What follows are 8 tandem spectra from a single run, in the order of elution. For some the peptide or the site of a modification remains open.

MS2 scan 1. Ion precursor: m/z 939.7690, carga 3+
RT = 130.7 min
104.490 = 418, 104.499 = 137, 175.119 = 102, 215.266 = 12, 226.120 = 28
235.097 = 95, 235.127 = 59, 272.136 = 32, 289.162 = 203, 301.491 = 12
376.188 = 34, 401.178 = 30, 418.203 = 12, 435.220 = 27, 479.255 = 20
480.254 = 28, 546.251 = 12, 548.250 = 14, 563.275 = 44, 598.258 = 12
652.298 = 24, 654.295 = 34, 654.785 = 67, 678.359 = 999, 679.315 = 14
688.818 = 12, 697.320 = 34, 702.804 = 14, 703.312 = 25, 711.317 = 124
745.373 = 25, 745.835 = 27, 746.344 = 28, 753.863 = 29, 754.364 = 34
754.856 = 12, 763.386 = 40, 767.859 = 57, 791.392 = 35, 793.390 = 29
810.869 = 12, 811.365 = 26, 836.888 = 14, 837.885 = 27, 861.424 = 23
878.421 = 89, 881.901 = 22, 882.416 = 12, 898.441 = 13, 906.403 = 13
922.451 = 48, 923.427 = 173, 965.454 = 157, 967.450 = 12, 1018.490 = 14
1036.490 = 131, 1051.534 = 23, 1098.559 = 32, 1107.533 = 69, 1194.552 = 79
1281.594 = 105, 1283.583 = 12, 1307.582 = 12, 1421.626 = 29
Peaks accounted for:
  435.220 y(4)
  563.275 y(5)
  791.392 y(7)
  878.421 y(8)
  965.454 y(9)
  1036.490 y(10)
  1107.533 y(11)
  1194.552 y(12)
  1281.594 y(13)
  754.856 y(15) 2+
  763.386 b(6)
  1307.582 b(11)
  654.295 b(11) 2+
  1421.626 b(12)
  711.317 b(12) 2+
  767.859 b(13) 2+
  546.251 y(5)-NH3
  746.344 y(15)-NH3 2+
  745.373 b(6)-H2O
  702.804 b(12)-NH3 2+
  881.901 b(16)-NH3 2+
  703.312 b(12)-NH3 2+ isotope
First choice: LPQWTHPNSMDNLSSAASSLDQNSSK as its M+2 isotope
Posterior probability: 0.90

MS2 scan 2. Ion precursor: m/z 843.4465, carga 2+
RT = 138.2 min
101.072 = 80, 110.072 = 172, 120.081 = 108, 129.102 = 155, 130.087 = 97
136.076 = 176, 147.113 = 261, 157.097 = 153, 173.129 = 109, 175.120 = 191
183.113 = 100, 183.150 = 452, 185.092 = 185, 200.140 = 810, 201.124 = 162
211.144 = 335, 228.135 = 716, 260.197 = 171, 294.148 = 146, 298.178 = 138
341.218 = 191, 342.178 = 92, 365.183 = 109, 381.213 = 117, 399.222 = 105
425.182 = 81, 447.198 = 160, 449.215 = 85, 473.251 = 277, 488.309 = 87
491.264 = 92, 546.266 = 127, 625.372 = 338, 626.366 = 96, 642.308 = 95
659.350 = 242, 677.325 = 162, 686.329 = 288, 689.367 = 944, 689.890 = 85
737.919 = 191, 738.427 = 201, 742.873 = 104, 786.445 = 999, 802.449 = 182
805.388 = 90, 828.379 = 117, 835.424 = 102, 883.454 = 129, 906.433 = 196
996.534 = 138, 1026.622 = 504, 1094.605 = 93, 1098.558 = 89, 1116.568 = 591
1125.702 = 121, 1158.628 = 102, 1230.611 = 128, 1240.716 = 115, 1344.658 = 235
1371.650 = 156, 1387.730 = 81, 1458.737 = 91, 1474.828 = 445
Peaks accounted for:
  147.113 y(1)
  294.148 y(2)
  365.183 y(3)
  689.367 y(6)
  802.449 y(7)
  1158.628 y(10)
  1387.730 y(12)
  185.092 b(2)
  298.178 b(3)
  399.222 b(4)
  642.308 b(6)
  883.454 b(8)
  996.534 b(9)
  129.102 y(1)-H2O
  130.087 y(1)-NH3
  625.372 y(6)-CH4SO
  381.213 b(4)-H2O
  157.097 a(2)
  101.072 imm. Q
First choice: SPLTQDQLIPNLAM[Oxidation]K as its M+1 isotope
Posterior probability: 0.90

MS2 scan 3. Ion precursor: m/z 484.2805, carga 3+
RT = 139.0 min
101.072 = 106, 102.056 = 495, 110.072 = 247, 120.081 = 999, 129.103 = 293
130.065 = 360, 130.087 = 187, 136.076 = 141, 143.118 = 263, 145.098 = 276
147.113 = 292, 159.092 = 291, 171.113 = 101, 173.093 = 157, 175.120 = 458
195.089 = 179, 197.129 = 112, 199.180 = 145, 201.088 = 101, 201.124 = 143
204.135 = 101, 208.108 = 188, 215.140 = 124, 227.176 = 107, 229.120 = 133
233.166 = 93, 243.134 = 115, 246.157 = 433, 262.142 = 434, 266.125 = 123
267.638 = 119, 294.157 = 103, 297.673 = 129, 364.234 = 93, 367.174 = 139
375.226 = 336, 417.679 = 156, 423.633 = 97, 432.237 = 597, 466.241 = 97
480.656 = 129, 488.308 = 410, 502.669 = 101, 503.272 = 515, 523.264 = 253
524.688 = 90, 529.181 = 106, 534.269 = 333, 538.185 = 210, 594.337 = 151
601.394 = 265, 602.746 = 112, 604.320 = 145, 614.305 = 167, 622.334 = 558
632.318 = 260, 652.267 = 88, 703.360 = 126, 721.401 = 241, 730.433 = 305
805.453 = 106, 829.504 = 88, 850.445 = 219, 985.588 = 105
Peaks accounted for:
  147.113 y(1)
  262.142 y(2)
  375.226 y(3)
  488.308 y(4)
  601.394 y(5)
  730.433 y(6)
  829.504 y(7)
  985.588 y(9)
  173.093 b(2)
  367.174 b(4)
  466.241 b(5)
  523.264 b(6)
  622.334 b(7)
  721.401 b(8)
  850.445 b(9)
  129.103 y(1)-H2O
  130.087 y(1)-NH3
  604.320 b(7)-H2O
  145.098 a(2)
  594.337 a(7)
  266.125 internal AGH
  294.157 internal GHV
  102.056 imm. E
  110.072 imm. H
First choice: TAGHVGVVEILLDK
Posterior probability: 0.99

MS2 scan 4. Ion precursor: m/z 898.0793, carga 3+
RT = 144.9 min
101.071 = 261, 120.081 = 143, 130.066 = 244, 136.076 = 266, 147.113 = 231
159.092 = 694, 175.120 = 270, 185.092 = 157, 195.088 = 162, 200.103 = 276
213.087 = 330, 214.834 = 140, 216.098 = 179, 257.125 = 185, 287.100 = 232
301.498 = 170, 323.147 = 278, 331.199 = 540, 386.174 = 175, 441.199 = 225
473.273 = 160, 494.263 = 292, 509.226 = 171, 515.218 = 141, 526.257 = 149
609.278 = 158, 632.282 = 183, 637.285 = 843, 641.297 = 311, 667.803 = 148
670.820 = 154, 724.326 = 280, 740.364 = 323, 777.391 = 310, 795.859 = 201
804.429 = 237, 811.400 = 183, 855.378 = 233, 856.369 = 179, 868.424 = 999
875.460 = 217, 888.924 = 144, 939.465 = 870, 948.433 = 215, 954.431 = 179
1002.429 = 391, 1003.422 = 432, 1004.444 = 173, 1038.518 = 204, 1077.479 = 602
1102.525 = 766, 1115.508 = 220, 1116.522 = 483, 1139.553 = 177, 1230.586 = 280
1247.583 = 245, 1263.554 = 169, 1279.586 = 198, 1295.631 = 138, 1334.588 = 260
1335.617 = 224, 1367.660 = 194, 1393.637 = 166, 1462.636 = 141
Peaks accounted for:
  147.113 y(1)
  331.199 y(3)
  494.263 y(4)
  641.297 y(5)
  740.364 y(6)
  811.400 y(7)
  868.424 y(8)
  939.465 y(9)
  1102.525 y(10)
  1230.586 y(11)
  195.088 b(2)
  323.147 b(3)
  509.226 b(4)
  637.285 b(5)
  948.433 b(8)
  1077.479 b(9)
  1263.554 b(10)
  632.282 b(10) 2+
  1334.588 b(11)
  667.803 b(11) 2+
  1462.636 b(12)
  795.859 b(13) 2+
  804.429 y(8)-CH4SO
  875.460 y(9)-CH4SO
  670.820 y(12)-H2O 2+
  185.092 internal PS
  200.103 internal AQ
  213.087 internal PD
  257.125 internal QQ
  441.199 internal PDVE
  101.071 imm. Q
  136.076 imm. Y
  159.092 imm. W
First choice: GHQWQPDVEWAQQYAGAVM[Oxidation]YPSK
Posterior probability: 0.99

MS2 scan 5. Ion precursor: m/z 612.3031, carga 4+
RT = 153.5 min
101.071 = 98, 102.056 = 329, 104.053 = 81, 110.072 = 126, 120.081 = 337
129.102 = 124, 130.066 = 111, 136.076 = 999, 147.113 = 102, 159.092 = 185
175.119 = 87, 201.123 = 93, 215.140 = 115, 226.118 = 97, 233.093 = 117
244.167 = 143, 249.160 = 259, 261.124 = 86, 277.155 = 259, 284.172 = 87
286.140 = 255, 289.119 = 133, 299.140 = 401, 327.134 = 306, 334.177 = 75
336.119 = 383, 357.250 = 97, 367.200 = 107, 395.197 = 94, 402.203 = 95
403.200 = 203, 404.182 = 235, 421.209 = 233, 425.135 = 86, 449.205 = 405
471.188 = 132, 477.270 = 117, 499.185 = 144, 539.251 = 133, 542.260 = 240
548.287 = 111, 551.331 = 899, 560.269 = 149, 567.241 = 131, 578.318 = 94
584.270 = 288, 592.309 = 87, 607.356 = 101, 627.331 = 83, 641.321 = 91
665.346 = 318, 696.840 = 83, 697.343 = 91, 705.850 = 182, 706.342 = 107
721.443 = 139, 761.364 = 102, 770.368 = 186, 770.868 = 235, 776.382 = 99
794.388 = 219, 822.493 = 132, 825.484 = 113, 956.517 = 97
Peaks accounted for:
  147.113 y(1)
  477.270 y(4)
  578.318 y(5)
  665.346 y(6)
  794.388 y(7)
  548.287 b(9) 2+
  641.321 b(10) 2+
  705.850 b(11) 2+
  770.368 b(12) 2+
  129.102 y(1)-H2O
  776.382 y(7)-H2O
  696.840 b(11)-H2O 2+
  697.343 b(11)-NH3 2+
  761.364 b(12)-H2O 2+
  102.056 a(1)
  101.071 imm. Q
  104.053 imm. M
  110.072 imm. H
  159.092 imm. W
  770.868 b(12) 2+ isotope
First choice: EK[Carbamidomethyl]LTGLHQMWEELESTTQTK
Posterior probability: 0.25
Alternative assignments: EKLTGLH[Carbamidomethyl]QMWEELESTTQTK (0.10)
Too few site-determining ions to place the modification firmly.

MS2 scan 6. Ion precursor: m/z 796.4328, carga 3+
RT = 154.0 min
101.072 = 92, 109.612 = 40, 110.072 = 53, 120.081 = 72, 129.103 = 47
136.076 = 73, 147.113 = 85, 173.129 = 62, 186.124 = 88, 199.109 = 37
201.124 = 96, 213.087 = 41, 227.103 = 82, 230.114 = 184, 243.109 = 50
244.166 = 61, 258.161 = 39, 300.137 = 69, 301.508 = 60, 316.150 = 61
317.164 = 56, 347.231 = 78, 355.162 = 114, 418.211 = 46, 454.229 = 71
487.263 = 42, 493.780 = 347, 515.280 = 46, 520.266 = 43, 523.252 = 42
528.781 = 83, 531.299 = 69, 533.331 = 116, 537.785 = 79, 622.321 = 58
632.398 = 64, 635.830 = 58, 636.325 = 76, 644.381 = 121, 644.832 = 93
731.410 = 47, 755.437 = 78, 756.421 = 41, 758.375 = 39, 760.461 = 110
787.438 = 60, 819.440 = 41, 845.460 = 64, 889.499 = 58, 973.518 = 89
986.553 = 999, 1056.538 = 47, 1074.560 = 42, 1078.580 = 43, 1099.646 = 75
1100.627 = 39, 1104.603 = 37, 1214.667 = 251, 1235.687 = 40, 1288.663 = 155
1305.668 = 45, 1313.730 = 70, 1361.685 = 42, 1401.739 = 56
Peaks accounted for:
  147.113 y(1)
  347.231 y(3)
  533.331 y(5)
  632.398 y(6)
  760.461 y(7)
  889.499 y(8)
  986.553 y(9)
  493.780 y(9) 2+
  1099.646 y(10)
  1214.667 y(11)
  1313.730 y(12)
  317.164 b(2)
  418.211 b(3)
  531.299 b(4)
  644.381 b(5)
  731.410 b(6)
  845.460 b(7)
  973.518 b(8)
  487.263 b(8) 2+
  1074.560 b(9)
  537.785 b(9) 2+
  1288.663 b(11)
  644.832 b(11) 2+
  1401.739 b(12)
  129.103 y(1)-H2O
  258.161 y(5)-H2O 2+
  300.137 b(2)-NH3
  1056.538 b(9)-H2O
  528.781 b(9)-H2O 2+
  635.830 b(11)-H2O 2+
  636.325 b(11)-NH3 2+
  173.129 internal LS-CO
  199.109 internal PE-CO
  201.124 internal LS
  227.103 internal PE
  230.114 internal QT
  243.109 internal NQ
  316.150 internal TVD
  355.162 internal PEQ
  454.229 internal PEQV
  101.072 imm. Q
First choice: MK[Carbamidomethyl]TILSNQTVDIPEQVSVSLK
Posterior probability: 0.70

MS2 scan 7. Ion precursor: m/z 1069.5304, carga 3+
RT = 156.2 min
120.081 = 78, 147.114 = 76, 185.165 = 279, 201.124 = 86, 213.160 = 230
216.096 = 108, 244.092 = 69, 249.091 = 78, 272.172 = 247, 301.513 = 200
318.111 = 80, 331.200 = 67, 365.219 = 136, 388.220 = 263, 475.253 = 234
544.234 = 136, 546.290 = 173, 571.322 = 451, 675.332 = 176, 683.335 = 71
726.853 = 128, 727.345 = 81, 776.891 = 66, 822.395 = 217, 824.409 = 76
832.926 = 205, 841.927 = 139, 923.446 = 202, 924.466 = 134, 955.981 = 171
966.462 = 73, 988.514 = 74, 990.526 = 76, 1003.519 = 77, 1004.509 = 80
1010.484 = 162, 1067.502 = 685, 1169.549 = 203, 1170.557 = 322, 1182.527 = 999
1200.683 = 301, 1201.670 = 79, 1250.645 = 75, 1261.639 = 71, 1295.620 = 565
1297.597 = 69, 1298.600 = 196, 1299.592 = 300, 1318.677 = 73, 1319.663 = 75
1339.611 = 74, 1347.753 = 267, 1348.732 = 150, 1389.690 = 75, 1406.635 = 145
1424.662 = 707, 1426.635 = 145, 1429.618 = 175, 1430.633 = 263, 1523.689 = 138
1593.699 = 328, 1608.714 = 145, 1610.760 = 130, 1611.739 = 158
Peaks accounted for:
  147.114 y(1)
  331.200 y(3)
  388.220 y(4)
  475.253 y(5)
  546.290 y(6)
  675.332 y(7)
  822.395 y(8)
  923.446 y(9)
  1010.484 y(10)
  1067.502 y(11)
  1182.527 y(12)
  1295.620 y(13)
  1424.662 y(14)
  1610.760 y(16)
  1389.690 y(27) 2+
  213.160 b(2)
  990.526 b(10)
  1200.683 b(12)
  1347.753 b(13)
  841.927 b(16) 2+
  955.981 b(18) 2+
  1406.635 y(14)-H2O
  832.926 b(16)-H2O 2+
  1003.519 b(19)-H2O 2+
  185.165 a(2)
  216.096 internal SQ
  249.091 internal TM[Oxidation]
  120.081 imm. F
First choice: LVSQTGPVHAPIFTM[Oxidation]SVEIDGSTFEASGPSK as its M+1 isotope
Posterior probability: 0.99

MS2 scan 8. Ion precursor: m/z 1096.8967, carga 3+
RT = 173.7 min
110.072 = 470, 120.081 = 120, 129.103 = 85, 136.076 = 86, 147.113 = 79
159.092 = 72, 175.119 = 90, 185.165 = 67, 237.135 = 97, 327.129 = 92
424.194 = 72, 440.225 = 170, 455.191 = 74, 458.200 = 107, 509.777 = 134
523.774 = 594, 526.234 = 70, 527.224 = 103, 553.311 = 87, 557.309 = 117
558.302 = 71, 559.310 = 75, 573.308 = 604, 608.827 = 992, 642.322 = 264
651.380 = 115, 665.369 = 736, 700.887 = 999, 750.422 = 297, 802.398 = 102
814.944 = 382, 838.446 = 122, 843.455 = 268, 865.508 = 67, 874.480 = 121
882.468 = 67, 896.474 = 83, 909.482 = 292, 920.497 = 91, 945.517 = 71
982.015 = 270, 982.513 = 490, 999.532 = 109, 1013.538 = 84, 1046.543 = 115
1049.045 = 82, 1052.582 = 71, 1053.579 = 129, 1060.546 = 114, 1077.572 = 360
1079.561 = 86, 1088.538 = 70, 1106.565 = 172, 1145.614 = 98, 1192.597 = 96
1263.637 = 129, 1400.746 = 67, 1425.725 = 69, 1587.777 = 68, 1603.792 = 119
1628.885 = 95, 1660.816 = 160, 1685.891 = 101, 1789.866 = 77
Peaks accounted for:
  440.225 y(4)
  553.311 y(5)
  1077.572 y(10)
  1192.597 y(11)
  1263.637 y(12)
  1603.792 y(15)
  802.398 y(15) 2+
  1660.816 y(16)
  1789.866 y(17)
  458.200 b(4)
  642.322 b(6)
  838.446 b(8)
  909.482 b(9)
  1046.543 b(10)
  523.774 b(10) 2+
  1145.614 b(11)
  573.308 b(11) 2+
  608.827 b(12) 2+
  665.369 b(13) 2+
  700.887 b(14) 2+
  750.422 b(15) 2+
  1628.885 b(16)
  814.944 b(16) 2+
  1685.891 b(17)
  843.455 b(17) 2+
  920.497 b(19) 2+
  1013.538 b(20) 2+
  1049.045 b(21) 2+
  1106.565 b(22) 2+
  1060.546 y(10)-NH3
  237.135 internal HV
  327.129 internal PDN
  527.224 internal PGWAD
  110.072 imm. H
  159.092 imm. W
First choice: ARDDALPVAHVALAVEGPGWADPDNVVLHVAN
Posterior probability: 0.99

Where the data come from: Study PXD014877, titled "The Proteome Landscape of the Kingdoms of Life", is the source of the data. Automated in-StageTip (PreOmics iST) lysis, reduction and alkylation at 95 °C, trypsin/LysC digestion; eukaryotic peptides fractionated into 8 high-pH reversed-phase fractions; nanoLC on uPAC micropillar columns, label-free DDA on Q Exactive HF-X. Sample details: organism: Gallus gallus; fraction: high-pH fraction 7. enzyme=trypsin. Frag. method: HCD.